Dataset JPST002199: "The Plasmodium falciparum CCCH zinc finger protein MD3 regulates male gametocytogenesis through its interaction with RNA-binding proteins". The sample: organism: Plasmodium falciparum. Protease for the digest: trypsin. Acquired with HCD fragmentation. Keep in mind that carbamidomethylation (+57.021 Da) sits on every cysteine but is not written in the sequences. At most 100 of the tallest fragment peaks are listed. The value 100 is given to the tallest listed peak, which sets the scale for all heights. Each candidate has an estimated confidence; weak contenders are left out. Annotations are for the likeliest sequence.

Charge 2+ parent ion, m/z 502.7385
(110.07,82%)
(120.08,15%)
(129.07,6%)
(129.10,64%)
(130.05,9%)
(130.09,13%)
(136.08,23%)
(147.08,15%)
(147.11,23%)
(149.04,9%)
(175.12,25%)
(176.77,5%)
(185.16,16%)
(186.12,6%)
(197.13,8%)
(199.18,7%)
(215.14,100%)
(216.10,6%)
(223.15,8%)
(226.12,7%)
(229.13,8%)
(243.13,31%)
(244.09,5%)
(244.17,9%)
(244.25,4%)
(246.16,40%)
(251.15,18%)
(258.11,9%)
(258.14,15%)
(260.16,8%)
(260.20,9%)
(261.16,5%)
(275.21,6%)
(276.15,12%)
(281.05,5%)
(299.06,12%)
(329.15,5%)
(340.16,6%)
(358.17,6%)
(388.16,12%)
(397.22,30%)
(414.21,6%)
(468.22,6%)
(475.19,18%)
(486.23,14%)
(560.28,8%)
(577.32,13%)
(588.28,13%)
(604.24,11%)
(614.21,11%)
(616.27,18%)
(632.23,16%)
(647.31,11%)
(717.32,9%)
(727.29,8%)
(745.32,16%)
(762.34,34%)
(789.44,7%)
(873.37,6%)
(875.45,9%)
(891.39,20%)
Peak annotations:
m/z 147.08: y1
m/z 260.16: y2
m/z 397.22: y3
m/z 560.28: y4
m/z 647.31: y5
m/z 762.34: y6
m/z 891.39: y7
m/z 243.13: b2
m/z 745.32: b6
m/z 129.07: y1-H2O
m/z 130.05: y1-NH3
m/z 873.37: y7-H2O
m/z 215.14: a2
m/z 717.32: a6
m/z 223.15: int(HL-CO)
m/z 251.15: int(HL)
m/z 388.16: int(SYH)
m/z 110.07: imm H
m/z 136.08: imm Y
Peptide call: LEDSYHLQ, near certain, 99%
Mods: none; Molecular formula: C44H65N11O16; Calculated mass: 1003.4611 Da; Precursor error: +1.4 ppm; Cleavages seen: 7 of 7; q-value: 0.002